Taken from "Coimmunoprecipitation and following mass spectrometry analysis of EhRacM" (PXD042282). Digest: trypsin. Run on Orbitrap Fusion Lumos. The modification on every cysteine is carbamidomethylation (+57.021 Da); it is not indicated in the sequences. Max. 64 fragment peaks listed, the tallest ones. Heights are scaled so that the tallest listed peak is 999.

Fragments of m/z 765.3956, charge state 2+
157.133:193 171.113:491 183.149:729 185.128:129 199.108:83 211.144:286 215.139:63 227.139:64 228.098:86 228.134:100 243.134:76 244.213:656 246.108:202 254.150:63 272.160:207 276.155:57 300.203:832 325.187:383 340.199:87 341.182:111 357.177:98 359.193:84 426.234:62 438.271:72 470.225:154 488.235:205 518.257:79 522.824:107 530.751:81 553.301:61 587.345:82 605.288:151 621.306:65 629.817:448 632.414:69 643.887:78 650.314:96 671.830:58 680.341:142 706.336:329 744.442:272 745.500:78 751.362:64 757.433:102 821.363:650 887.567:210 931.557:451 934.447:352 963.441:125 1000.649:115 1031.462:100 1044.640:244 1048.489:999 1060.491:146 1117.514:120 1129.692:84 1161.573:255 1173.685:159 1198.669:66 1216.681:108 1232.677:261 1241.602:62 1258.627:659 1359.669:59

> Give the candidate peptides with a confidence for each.
  GITPINIDTSNQEK (near certain)

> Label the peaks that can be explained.
* 171.113 = b2
* 254.150 = b3-H2O
* 272.160 = b3
* 276.155 = y2
* 325.187 = int(PIN)
* 426.234 = int(TPIN)
* 438.271 = int(PINI)
* 518.257 = y4
* 553.301 = int(PINID)
* 605.288 = y5
* 621.306 = y11-NH3^2+
* 629.817 = y11^2+
* 671.830 = y12-NH3^2+
* 680.341 = y12^2+
* 706.336 = y6
* 821.363 = y7
* 934.447 = y8
* 1031.462 = y9-NH3
* 1048.489 = y9
* 1161.573 = y10
* 1241.602 = y11-NH3
* 1258.627 = y11
* 1359.669 = y12

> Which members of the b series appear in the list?
b2 and b3.